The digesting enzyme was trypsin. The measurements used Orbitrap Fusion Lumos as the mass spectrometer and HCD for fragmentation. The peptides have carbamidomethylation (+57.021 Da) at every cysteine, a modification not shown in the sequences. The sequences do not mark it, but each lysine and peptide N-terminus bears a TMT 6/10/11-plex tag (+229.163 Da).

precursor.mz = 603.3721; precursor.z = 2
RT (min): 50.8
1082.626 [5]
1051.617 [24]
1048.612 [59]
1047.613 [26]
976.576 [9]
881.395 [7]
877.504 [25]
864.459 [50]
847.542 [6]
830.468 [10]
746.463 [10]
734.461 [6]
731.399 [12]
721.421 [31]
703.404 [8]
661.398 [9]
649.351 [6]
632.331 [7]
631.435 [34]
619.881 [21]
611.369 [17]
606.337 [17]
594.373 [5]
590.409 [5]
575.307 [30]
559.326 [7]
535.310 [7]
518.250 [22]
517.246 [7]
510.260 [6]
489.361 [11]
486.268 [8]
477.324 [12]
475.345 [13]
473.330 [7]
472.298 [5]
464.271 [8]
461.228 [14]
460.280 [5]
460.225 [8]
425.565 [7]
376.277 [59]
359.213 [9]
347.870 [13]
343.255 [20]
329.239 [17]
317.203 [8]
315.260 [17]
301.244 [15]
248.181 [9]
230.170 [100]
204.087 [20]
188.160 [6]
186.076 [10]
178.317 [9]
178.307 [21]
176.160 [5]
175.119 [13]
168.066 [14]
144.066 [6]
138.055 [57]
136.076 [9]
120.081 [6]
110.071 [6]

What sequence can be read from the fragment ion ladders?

The 2+ precursor at m/z 603.3721 corresponds to a neutral mass of 1204.730 Da.

y ladder as read from the C-terminus, with water plus a proton (19.018) as the base:
y1 376.277: +357.259 = K(+229.16)
y2 475.345: +99.068 = V
y? 631.435: +156.090 = a gap that could be R, or G + V
y? 746.463: +115.028 = D
y? 877.504: +131.041 = M
From the last y ion to the intact peptide (MH+): 328.23 = V with the terminal +229.16

Reading from the N-terminal end, the b series starts at a proton (1.007):
b1 329.239: +328.232 = V with the terminal +229.16
b2 460.280: +131.041 = M
b3 575.307: +115.027 = D
b4 632.331: +57.024 = G
b5 731.399: +99.068 = V
b6 830.468: +99.069 = V
Step from the last b ion to MH+ less water: 357.26 = K(+229.16)

The matched sequence, VMDGVVK, has a theoretical mass of 1204.726 Da.

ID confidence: firm, 99%
Explained peaks:
230.170  intact tag
301.244  a1
329.239  b1
376.277  y1
460.280  b2
475.345  y2
575.307  b3
631.435  y4
632.331  b4
703.404  a5
731.399  b5
746.463  y5
830.468  b6
877.504  y6